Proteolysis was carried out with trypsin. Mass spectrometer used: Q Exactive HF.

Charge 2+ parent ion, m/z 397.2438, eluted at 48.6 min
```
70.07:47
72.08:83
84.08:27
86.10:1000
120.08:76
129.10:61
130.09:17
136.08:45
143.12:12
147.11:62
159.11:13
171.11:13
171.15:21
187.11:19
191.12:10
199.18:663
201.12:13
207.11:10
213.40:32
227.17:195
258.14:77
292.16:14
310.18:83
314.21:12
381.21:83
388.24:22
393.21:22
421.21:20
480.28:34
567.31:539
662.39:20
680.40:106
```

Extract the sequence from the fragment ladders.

Precursor m/z = 397.2438, charge = 2+, neutral mass = 792.473 Da.

y-ion ladder, read starting at the C-terminus, from H2O plus a proton (19.018):
y1 147.11: +128.09 = K
y2 310.18: +163.07 = Y
y4 480.28: +170.10 = tentatively A + V, or G + L/I, order unknown
y5 567.31: +87.03 = S
y6 680.40: +113.09 = L/I
How far from the last y ion to MH+? 113.08 = L/I

b series | from N-terminus | start H+ (1.007):
b2 227.17: +226.16 = possibly L/I + L/I
b3 314.21: +87.04 = S

Together the steps give LLS[170.10]YK, with each open stretch written as its mass. Read L as L or I.

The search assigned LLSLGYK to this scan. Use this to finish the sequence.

170.10: LG, 170.106 by calculation
Whole peptide: calculated 792.475 Da, measured 792.473.

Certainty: secure, 99%
Marked peaks:
| m/z | ion |
|---|---|
| 84.08 | imm. K-NH3 |
| 86.10 | imm. L/I |
| 129.10 | y1-H2O |
| 130.09 | y1-NH3 |
| 136.08 | imm. Y |
| 143.12 | int. LG-CO |
| 147.11 | y1 |
| 171.11 | int. LG |
| 199.18 | a2 |
| 201.12 | int. LS |
| 227.17 | b2 |
| 258.14 | int. SLG |
| 292.16 | y2-H2O |
| 310.18 | y2 |
| 314.21 | b3 |
| 388.24 | precursor-H2O++ |
| 421.21 | int. SLGY |
| 480.28 | y4 |
| 567.31 | y5 |
| 662.39 | y6-H2O |
| 680.40 | y6 |